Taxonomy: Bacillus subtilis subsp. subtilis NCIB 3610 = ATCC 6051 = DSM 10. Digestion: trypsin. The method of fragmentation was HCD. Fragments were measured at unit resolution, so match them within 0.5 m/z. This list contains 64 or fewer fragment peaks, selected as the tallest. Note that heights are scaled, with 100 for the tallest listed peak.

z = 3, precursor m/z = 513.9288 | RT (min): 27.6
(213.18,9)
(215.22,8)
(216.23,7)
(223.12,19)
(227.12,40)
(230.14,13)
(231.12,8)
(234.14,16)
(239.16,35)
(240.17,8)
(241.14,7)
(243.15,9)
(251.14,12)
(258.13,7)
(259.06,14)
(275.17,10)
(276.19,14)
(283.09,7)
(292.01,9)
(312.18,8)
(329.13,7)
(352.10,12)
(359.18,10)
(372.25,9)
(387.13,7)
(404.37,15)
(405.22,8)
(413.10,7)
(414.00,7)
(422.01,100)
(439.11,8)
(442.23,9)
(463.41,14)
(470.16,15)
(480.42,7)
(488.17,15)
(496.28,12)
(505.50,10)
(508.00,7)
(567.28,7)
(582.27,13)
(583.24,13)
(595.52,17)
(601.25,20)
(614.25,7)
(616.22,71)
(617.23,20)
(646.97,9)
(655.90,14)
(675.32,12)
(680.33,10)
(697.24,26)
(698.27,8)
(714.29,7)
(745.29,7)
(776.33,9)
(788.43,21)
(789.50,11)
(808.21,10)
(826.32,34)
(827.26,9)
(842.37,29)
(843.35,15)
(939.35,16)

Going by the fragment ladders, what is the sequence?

Precursor: m/z 513.9288; charge: 3+; neutral mass: 1538.765 Da.

Reading from the C-terminal end, the y series starts at water plus a proton (19.018):
y2 275.17: +256.15 = a gap consistent with K/Q + K/Q
y4 582.27: +307.10 = a gap that may be C(+57.02) + F, or C(+57.02) + M(+15.99) (this step gives no order)
y5 697.24: +114.97 = D
y6 826.32: +129.08 = E
y7 939.35: +113.03 = L/I
MH+ minus the last y ion: 600.42 = a gap, left open

The b series goes from the N-terminus, and its starting value is a proton (1.007):
b2 230.14: +229.13 = a gap that may be D + N, or K/Q + T (this step gives no order)
b3 359.18: +129.04 = E
b4 488.17: +128.99 = E
b5 601.25: +113.08 = L/I
b6 714.29: +113.04 = L/I

What the steps support is [229.13 Da]EELLED[307.10 Da][256.15 Da]; they leave the rest open. Read L as L or I.

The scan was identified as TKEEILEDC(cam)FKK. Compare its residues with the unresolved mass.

229.13: TK, 229.143 by calculation
307.10: C(cam)F, 307.099 by calculation
256.15: KK, 256.190 by calculation
The peptide's calculated mass is 1538.765 Da.

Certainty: 99%
Peak annotations: 230.14 (b2); 258.13 (y2-NH3); 275.17 (y2); 359.18 (b3); 422.01 (b7(2+)); 470.16 (y7(2+) or b4-H2O); 488.17 (b4); 508.00 (parent-H2O(3+)); 582.27 (y4); 601.25 (b5); 655.90 (y10(2+)); 697.24 (y5); 698.27 (y5+i); 714.29 (b6); 826.32 (y6); 827.26 (y6+i); 939.35 (y7)